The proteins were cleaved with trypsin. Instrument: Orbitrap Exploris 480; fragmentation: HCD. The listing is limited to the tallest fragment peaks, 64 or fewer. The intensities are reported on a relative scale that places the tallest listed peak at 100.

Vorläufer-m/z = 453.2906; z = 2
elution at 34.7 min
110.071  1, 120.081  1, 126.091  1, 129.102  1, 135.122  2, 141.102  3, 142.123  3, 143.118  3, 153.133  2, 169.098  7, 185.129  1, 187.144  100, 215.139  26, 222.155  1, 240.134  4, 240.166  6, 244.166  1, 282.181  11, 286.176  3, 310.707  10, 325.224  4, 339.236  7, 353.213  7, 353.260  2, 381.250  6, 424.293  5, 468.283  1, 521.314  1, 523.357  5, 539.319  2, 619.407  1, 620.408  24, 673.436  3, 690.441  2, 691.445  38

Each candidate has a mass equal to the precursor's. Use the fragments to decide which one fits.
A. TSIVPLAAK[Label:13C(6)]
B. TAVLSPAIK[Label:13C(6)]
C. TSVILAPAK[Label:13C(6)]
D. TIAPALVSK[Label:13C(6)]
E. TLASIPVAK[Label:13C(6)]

Option D. How many b and y ions does each candidate match? 1 for A, 1 for B, 1 for C, 9 for D and 6 for E.

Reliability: 0.99
Labelled peaks: a2+ = 187.144; y7+ = 691.445; b2+ = 215.139; y6+ = 620.408; internal-IAP = 282.181; y6++ = 310.707; internal-AP = 169.098; y3+ = 339.236; internal-PALV = 381.250; y2+ = 240.166; y5+ = 523.357; internal-APA = 240.134; b3+ = 286.176; y7-H2O+ = 673.436; internal-AP-CO = 141.102; y1-H2O+ = 135.122; y1+ = 153.133; internal-PALVS = 468.283; internal-IA = 185.129; y2-H2O+ = 222.155